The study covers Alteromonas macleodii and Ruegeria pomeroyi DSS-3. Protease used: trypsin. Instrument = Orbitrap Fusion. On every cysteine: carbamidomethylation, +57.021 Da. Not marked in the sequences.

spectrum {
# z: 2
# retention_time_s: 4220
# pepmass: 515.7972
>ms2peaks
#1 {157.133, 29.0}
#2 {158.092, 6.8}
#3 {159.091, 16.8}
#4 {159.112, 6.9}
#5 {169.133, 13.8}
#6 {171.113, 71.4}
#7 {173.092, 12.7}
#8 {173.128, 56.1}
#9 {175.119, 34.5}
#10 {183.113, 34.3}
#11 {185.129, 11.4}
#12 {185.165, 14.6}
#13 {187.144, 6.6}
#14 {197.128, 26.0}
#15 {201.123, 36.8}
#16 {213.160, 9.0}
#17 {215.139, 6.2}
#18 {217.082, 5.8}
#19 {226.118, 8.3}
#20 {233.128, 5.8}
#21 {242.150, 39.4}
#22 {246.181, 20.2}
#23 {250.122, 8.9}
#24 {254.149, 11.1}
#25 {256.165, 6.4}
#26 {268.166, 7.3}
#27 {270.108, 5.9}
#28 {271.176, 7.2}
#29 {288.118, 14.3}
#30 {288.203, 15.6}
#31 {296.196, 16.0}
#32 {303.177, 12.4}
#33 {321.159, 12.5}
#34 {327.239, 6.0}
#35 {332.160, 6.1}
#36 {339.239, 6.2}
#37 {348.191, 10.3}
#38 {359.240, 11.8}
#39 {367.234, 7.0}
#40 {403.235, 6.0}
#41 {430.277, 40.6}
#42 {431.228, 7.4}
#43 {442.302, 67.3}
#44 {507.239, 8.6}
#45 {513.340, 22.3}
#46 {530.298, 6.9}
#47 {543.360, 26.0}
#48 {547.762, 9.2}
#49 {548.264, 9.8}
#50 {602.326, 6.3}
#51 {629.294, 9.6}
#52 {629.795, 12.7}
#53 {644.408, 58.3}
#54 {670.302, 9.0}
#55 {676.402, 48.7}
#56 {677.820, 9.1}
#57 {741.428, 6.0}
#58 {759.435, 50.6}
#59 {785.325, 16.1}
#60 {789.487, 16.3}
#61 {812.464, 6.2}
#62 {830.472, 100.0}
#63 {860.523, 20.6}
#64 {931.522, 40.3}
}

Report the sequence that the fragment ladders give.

A neutral mass of 1029.580 Da follows from the precursor at m/z 515.7972 with charge 2+.

For the y series, read from the C-terminus and start from water plus a proton (19.018):
y1 175.119: +156.101 = R
y2 288.203: +113.084 = L/I
y3 359.240: +71.037 = A
y4 430.277: +71.037 = A
y5 543.360: +113.083 = L/I
y6 644.408: +101.048 = T
y7 759.435: +115.027 = D
y8 830.472: +71.037 = A
y9 931.522: +101.050 = T
Last y ion to MH+: 99.07 = V

This spectrum was matched to VTADTIAALR, which has a computed mass of 1029.582 Da. Caveat: nothing in these steps tells L from I.

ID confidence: very strong, 99%
Fragment ions:
ion	m/z
int(IA-CO)	157.133
y1-NH3	158.092
int(TA)	173.092
a2	173.128
y1	175.119
b2-H2O	183.113
int(IA)	185.129
int(TI-CO)	187.144
int(TI-H2O)	197.128
b2	201.123
int(TI)	215.139
int(DT)	217.082
b3-H2O	254.149
int(IAA)	256.165
int(TAD-H2O)	270.108
y2-NH3	271.176
int(TAD)	288.118
y2	288.203
y3	359.240
y4	430.277
y5	543.360
y6	644.408
y7-H2O	741.428
y7	759.435
y8-H2O	812.464
y8	830.472
y9	931.522
Probable second peptide in the scan: VAAIYAPVVK [z=2] - b2 171.113, b3 242.150, y2 246.181, y4 442.302, y5 513.340, y6 676.402, y7 789.487, y8 860.523